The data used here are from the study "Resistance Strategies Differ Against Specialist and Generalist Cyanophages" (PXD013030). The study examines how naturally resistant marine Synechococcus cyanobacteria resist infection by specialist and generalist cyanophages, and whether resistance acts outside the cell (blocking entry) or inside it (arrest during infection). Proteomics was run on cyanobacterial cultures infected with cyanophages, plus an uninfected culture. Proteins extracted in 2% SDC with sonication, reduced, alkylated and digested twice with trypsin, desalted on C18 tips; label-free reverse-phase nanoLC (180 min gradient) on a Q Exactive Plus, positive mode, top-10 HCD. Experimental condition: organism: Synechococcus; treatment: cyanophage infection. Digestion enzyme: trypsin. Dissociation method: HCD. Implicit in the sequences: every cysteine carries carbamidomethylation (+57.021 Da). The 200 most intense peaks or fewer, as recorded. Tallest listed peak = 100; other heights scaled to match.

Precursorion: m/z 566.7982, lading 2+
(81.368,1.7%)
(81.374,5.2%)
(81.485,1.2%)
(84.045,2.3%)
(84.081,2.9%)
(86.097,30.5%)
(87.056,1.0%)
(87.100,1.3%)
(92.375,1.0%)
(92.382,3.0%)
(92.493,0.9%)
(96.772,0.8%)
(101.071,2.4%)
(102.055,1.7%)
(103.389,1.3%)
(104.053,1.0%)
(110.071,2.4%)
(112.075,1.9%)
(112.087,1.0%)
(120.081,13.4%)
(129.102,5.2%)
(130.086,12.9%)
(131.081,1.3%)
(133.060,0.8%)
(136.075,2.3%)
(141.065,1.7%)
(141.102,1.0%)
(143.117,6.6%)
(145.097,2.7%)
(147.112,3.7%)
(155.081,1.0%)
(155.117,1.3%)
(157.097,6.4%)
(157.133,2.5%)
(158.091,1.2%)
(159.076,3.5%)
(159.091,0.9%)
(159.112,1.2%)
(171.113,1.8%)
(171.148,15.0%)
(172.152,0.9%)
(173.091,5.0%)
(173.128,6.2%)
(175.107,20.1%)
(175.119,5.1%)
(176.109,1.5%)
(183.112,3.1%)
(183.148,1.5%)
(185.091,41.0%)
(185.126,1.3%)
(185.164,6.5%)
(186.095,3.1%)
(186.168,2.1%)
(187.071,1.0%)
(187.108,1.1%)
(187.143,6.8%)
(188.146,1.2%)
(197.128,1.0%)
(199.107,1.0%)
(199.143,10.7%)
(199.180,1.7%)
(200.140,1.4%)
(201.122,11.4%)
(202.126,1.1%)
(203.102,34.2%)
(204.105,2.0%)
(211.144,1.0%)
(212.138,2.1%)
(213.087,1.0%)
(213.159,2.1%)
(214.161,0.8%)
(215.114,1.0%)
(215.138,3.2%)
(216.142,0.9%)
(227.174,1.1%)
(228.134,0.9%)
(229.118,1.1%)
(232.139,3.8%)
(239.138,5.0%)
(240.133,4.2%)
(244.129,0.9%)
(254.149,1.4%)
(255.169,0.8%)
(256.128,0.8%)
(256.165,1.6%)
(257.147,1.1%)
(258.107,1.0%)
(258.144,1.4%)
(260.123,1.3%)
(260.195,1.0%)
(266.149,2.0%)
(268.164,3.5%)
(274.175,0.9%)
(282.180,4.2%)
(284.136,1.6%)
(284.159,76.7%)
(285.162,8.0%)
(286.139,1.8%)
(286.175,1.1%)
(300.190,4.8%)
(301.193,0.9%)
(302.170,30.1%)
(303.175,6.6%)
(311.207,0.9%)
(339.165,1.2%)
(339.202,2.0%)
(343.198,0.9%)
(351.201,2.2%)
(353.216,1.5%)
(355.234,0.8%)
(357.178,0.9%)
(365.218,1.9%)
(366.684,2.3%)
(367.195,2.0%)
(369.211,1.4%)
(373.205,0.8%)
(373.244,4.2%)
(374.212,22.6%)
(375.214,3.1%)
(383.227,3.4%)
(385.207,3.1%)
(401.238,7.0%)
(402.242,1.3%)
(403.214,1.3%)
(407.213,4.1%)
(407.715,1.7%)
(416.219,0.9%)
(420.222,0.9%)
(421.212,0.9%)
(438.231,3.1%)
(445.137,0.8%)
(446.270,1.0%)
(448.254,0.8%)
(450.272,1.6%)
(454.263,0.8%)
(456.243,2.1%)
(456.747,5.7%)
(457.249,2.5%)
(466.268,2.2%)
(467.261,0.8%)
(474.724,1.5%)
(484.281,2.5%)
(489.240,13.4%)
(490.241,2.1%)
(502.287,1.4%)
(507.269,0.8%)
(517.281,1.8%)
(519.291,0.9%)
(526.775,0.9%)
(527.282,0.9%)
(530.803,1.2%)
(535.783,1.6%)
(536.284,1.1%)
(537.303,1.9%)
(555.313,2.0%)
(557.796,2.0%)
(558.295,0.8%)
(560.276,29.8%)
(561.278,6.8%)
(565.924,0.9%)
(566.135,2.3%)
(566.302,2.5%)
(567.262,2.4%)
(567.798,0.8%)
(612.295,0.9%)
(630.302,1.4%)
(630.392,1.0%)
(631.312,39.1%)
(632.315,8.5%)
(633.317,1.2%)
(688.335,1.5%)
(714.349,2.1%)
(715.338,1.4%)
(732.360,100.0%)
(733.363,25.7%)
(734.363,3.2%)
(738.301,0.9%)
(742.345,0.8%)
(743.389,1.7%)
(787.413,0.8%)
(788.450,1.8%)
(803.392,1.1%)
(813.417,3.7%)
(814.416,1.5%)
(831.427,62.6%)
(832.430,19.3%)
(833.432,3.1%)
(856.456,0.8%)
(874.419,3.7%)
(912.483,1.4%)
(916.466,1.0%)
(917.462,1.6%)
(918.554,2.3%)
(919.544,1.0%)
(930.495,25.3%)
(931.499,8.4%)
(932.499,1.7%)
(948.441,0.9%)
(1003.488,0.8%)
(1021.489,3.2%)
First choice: TTVVTAADAAGR
Estimated confidence: confident
Chemical formula: C46H81N15O18; Intensity explained: 73%; Cleavage: one end was not made by the enzyme
Fragment assignments:
mz,ion
732.360,y8
284.159,b3-18
831.427,y9
185.091,b2-18
631.312,y7
203.102,b2
302.170,b3
560.276,y6
733.363,y8 isotope
930.495,y10
374.212,y4
175.107,a2
832.430,y9 isotope
171.148,VV-28 internal
489.240,y5
201.122,TV internal
199.143,VV internal
632.315,y7 isotope
931.499,y10 isotope
285.162,b3-18 isotope
401.238,b4
561.278,y6 isotope
303.175,b3 isotope
173.128,TV-28 internal
456.747,y10-18^2
175.119,y1
173.091,TA internal
300.190,TVV internal
282.180,TVV-18 internal
373.244,a4
407.213,y9-18^2
232.139,y2
813.417,y9-18
159.076,AD-28 internal
383.227,b4-18
734.363,y8 2nd isotope
186.095,b2-18 isotope
833.432,y9 2nd isotope
375.214,y4 isotope
183.112,TV-18 internal
145.097,TA-28 internal
457.249,y10-18^2 isotope
366.684,y8^2
490.241,y5 isotope
714.349,y8-18
557.796,parent-18^2
555.313,b6-18
204.105,b2 isotope
407.715,y9-18^2 isotope
932.499,y10 2nd isotope
814.416,y9-18 isotope
176.109,a2 isotope
715.338,y8-17
912.483,y10-18
502.287,b5
402.242,b4 isotope
633.317,y7 2nd isotope
158.091,y1-17
202.126,TV internal isotope
258.107,AAD internal
112.087,R-17 immonium
215.114,y2-17
155.081,TA-18 internal
187.071,AD internal
244.129,TAA internal
274.175,a3
172.152,VV-28 internal isotope
343.198,VTAA internal
416.219,y9^2
301.193,TVV internal isotope
558.295,parent-18^2 isotope
507.269,y11-18^2